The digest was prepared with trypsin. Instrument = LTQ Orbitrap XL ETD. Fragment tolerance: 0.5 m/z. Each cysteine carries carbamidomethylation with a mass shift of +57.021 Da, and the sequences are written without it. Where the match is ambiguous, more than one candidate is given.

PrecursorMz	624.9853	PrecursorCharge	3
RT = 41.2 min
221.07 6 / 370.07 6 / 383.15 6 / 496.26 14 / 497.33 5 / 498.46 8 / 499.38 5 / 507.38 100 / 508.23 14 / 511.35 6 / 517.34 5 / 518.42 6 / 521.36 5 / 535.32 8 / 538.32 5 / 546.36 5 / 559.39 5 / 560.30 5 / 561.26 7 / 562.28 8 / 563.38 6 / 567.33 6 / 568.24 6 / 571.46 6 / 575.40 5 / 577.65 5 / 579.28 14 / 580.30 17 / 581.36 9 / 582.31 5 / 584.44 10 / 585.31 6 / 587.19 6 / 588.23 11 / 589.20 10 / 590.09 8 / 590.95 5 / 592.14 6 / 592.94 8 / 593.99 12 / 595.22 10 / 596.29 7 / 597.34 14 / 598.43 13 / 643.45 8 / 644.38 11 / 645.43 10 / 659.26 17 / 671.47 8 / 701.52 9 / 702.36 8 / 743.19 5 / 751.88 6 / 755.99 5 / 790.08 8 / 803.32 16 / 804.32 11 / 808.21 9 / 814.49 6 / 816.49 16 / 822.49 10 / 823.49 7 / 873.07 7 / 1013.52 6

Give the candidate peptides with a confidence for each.
KITQLGYSCYYIHAR
Confidence: very high

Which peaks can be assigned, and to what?
y3 at 383.15, y4 at 496.26, y5 at 659.26, y6 at 822.49, y8^2+ at 535.32, y13^2+ at 816.49, y14^2+ at 873.07, b5 at 584.44, b13^2+ at 814.49, y4 isotope at 497.33

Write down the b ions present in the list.
b5 and b13.

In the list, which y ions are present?
y3, y4, y5, y6, y8, y13 and y14.

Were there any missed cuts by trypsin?
n = 1; after K1.

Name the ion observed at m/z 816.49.
What appears at m/z 816.49 is y13^2+, namely the last 13 residues (TQLGYSCYYIHAR), charge 2+.